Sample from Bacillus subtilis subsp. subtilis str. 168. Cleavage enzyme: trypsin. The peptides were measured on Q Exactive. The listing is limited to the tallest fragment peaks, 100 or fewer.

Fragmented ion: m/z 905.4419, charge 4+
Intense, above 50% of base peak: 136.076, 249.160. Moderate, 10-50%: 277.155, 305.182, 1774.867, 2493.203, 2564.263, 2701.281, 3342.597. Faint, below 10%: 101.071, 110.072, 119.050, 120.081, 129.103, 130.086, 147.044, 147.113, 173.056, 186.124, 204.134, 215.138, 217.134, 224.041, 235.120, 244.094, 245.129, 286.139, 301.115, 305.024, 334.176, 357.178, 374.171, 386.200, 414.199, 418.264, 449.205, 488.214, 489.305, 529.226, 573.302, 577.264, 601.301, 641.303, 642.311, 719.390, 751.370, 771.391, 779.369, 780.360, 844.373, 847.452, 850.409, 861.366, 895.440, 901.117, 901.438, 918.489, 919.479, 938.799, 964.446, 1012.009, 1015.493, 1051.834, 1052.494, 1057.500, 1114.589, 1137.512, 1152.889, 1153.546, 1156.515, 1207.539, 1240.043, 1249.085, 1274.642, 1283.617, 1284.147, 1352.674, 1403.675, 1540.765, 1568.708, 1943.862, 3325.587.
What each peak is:
147.113	y1
204.134	y2
305.182	y3
418.264	y4
489.305	y5
719.390	y7
847.452	y8
918.489	y9
1274.642	y12
1540.765	y14
1774.867	y16
1012.009	y18++
2493.203	y23
2564.263	y24
901.117	y25+++
938.799	y26+++
3342.597	y31
277.155	b2
334.176	b3
449.205	b4
577.264	b5
2701.281	b24
129.103	y1-H2O
130.086	y1-NH3
186.124	y2-H2O
3325.587	y31-NH3
901.438	b8-NH3
249.160	a2
173.056	internal GD
215.138	internal LT
217.134	internal FP-CO
235.120	internal PH
244.094	internal DQ
245.129	internal FP
286.139	internal LGD
301.115	internal GDQ
357.178	internal DQI
414.199	internal LGDQ
101.071	immonium Q
110.072	immonium H
120.081	immonium F
136.076	immonium Y
Top candidate: YLGDQIDIHAGGQDLTFPHHENEIAQSE[Methyl]ALTGK
Probability: 85%
Formula: C158H240N44O54
Calculated mass: 3617.7387 Da
Explained intensity: 84%
Backbone bonds with an ion: 20 of 32
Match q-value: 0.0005